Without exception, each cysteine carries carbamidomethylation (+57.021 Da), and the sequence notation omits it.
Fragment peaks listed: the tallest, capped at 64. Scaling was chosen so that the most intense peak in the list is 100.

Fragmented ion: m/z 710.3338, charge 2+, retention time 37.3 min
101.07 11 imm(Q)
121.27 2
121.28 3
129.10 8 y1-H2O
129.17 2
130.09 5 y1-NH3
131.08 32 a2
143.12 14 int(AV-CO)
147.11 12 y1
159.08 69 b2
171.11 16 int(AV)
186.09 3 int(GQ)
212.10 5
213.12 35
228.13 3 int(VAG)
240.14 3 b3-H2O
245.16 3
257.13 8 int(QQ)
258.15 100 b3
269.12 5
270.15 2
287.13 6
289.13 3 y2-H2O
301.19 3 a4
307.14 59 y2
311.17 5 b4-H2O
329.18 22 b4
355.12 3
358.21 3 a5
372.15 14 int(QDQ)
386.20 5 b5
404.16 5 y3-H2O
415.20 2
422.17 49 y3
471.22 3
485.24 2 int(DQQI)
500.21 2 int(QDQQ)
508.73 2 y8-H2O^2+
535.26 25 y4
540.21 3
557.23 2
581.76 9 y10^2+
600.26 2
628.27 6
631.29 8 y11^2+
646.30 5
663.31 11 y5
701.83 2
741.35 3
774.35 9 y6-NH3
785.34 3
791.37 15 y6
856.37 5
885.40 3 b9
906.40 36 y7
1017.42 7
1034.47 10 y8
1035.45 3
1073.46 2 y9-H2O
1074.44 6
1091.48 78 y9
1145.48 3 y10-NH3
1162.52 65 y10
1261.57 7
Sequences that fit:
1. SAVAGQDQQIDCK [secure]
Modifications: only the fixed ones
Cleavages seen: 11 of 12
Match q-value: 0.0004
Protein match: EF-hand domain-containing protein (NEMVEDRAFT_v1g81972, A7RI54)
Protein positions: 9-21
Neutral mass: 1418.653 Da
Residues whose order the peaks leave open: S1-A2

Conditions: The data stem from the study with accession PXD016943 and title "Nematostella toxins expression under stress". The specimen is from Nematostella vectensis. The sample: material: whole polyps (3 females pooled); strain: North Carolina population; treatment: control (20 °C, normal conditions). Proteins were digested with trypsin. Instrument used: Q Exactive. Fragmentation used: HCD.